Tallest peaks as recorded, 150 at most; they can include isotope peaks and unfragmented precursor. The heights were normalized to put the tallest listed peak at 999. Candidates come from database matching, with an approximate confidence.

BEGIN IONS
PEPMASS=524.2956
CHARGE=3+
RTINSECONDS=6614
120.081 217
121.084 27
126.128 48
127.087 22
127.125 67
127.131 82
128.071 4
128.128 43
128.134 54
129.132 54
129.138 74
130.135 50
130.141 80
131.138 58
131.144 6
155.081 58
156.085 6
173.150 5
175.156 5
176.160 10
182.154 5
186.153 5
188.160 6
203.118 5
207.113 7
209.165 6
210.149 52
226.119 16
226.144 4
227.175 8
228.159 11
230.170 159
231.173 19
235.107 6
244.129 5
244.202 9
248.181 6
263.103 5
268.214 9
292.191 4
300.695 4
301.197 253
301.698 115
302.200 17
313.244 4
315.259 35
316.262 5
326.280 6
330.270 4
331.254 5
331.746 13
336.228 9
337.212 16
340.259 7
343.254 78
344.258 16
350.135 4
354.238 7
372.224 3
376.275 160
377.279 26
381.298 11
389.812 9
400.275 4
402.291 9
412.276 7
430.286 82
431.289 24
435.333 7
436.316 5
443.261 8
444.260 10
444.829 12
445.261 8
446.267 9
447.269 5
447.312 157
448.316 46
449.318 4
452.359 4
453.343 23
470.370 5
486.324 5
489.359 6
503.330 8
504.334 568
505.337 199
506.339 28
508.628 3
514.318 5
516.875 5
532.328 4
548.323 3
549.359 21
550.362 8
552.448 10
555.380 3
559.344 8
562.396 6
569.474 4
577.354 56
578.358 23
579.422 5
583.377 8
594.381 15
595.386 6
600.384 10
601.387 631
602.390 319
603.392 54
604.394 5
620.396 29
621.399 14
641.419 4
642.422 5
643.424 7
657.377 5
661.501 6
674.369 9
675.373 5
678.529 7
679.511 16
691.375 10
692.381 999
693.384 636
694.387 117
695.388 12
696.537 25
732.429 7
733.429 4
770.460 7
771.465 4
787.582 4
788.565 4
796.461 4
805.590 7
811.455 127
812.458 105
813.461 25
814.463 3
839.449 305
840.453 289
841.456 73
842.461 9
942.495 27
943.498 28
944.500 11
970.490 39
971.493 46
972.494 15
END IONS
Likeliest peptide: (+229.16)-LSFDFMPGAK(+229.16)
Certainty: 99%
Modifications: a TMT 6/10/11-plex tag on the N-terminus and a TMT 6/10/11-plex tag on K10
Elemental formula: C68[13C]8H117N13[15N]2O18S
Theoretical neutral mass: 1569.8631 Da
Cleavages seen: 9 of 9
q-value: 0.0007
Protein's organism: Drosophila melanogaster
Precursor neutral mass: 1569.865 Da
Residues whose order the peaks leave open: none
Interpreted peaks: 376.275: y1, 447.312: y2, 504.334: y3, 601.387: y4, 301.197: y4²⁺, 732.429: y5, 343.254: b1, 430.286: b2, 577.354: b3, 692.381: b4, 839.449: b5, 970.490: b6, 486.324: y3-H2O, 583.377: y4-H2O, 412.276: b2-H2O, 559.344: b3-H2O, 674.369: b4-H2O, 315.259: a1, 402.291: a2, 549.359: a3, 811.455: a5, 942.495: a6, 127.087: internal PG-CO, 155.081: internal PG, 207.113: internal SF-CO, 226.119: internal PGA, 235.107: internal SF, 263.103: internal FD, 350.135: internal SFD, 120.081: imm(F), 230.170: intact tag, 126.128: reporter, 127.125: reporter, 127.131: reporter, 128.128: reporter, 128.134: reporter, 129.132: reporter, 129.138: reporter, 130.135: reporter, 130.141: reporter, 131.138: reporter, 131.144: reporter, 121.084: imm(F) M+1, 156.085: internal PG M+1, 231.173: intact tag M+1, 301.698: y4²⁺ M+1, 302.200: y4²⁺ M+2, 316.262: a1 M+1, 344.258: b1 M+1, 377.279: y1 M+1, 431.289: b2 M+1, 448.316: y2 M+1, 449.318: y2 M+2, 505.337: y3 M+1, 506.339: y3 M+2, 550.362: a3 M+1, 578.358: b3 M+1, 602.390: y4 M+1, 603.392: y4 M+2, 604.394: y4 M+3, 675.373: b4-H2O M+1, 693.384: b4 M+1, 694.387: b4 M+2, 695.388: b4 M+3, 733.429: y5 M+1, 812.458: a5 M+1, 813.461: a5 M+2, 814.463: a5 M+3, 840.453: b5 M+1, 841.456: b5 M+2, 842.461: b5 M+3, 943.498: a6 M+1, 944.500: a6 M+2, 971.493: b6 M+1, 972.494: b6 M+2

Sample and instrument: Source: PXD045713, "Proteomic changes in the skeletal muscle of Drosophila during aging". The sample derives from Drosophila melanogaster. The sample: run type: fraction series; strain: w1118; material: thorax (skeletal muscle), male; mixed conditions: age 1 week and 8 weeks; fraction: 12. enzyme=trypsin. How were the spectra acquired? On Orbitrap Fusion, using HCD.